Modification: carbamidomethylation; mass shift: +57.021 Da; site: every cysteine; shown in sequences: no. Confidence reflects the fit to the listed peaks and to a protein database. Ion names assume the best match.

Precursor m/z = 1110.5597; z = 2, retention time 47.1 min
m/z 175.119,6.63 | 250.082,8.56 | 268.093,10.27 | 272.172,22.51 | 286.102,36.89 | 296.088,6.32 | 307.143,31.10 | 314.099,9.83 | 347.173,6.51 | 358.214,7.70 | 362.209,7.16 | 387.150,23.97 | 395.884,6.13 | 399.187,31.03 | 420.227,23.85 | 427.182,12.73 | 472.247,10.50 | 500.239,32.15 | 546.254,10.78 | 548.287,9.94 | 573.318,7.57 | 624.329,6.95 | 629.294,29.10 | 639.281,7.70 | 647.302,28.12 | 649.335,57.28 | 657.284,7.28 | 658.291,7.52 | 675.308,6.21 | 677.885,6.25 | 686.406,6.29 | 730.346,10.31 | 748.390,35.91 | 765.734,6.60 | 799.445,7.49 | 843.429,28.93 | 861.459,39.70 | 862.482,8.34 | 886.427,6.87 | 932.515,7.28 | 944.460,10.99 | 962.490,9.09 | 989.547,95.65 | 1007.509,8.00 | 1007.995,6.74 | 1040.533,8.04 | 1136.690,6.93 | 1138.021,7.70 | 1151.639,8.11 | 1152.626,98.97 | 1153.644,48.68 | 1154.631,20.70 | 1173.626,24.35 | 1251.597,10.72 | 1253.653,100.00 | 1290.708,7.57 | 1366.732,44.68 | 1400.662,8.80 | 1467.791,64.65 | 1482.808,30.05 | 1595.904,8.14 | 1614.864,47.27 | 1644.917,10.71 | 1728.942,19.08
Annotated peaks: {"307.14": "y2", "420.23": "y3", "548.29": "y4", "649.34": "y5", "748.39": "y6", "932.52": "y8", "989.55": "y9", "1152.63": "y10", "1253.65": "y11", "1366.73": "y12", "1467.79": "y13", "1614.86": "y14", "1007.51": "y18-17^2", "362.21": "LFT internal"}
Top candidate: [+42.0106]-M[+15.9949]SSELFTLTYGALVTQLCK
Confidence: 0.90
Modifications: acetylation on the N-terminus and oxidation on M1
Monoisotopic mass: 2219.0854 Da
Error: +8.8 ppm
Taxon: Homo sapiens
Precursor neutral mass: 2219.105 Da

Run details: Organism: Homo sapiens. The sample: run type: fraction series; strain: Hep3B; material: cells; health: hepatocellular carcinoma; method: Q Exactive, data-dependent LC-MS/MS; fraction: fraction 20. Precursors were fragmented using HCD.